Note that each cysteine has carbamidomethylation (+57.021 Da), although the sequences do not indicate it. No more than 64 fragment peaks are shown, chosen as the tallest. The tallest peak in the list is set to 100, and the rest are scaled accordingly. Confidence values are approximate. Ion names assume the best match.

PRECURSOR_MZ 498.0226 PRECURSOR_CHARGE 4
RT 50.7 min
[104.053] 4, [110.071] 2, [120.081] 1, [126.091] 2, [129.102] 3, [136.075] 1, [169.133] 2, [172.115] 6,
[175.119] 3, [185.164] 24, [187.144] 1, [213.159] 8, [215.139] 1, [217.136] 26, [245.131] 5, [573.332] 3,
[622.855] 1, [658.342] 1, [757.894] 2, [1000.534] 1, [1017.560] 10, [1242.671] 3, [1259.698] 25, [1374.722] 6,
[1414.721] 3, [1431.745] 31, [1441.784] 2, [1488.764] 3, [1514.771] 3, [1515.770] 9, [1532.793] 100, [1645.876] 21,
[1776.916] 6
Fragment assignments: 175.119 = y1 +R, 1017.560 = y9, 573.332 = y10^2 +K, 1259.698 = y11 +N, 1374.722 = y12 +D, 1431.745 = y13 +G, 1532.793 = y14 +T, 1645.876 = y15 +I, 1776.916 = y16 +M, 213.159 = b2 +VI, 658.342 = y5-NH3, 1000.534 = y9-NH3, 1242.671 = y11-NH3, 1414.721 = y13-NH3, 1514.771 = y14-H2O, 1515.770 = y14-NH3, 757.894 = y14-H2O^2, 185.164 = a2, 187.144 = internal IT-CO, 215.139 = internal IT, 217.136 = internal IM-CO, 245.131 = internal IM, 104.053 = imm M
Peptide: VIMITGDNKGTAIAICRR (0.99)
Modified residues: only the fixed ones
Error: -2.3 ppm
Bonds covered: 9 of 17
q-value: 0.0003
Protein match: Sarcoplasmic/endoplasmic reticulum calcium ATPase 1 (Atp2a1, Q8R429)
Residues: 621-638
Residues whose order the peaks leave open: V1-I2, G10-R17

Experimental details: Taxonomy: Mus musculus. The sample: genotype: PABPN1 knockdown (shRNA); extract: acetyl-lysine peptide enrichment. Proteolytic enzyme: trypsin. The measurements were made on Q Exactive.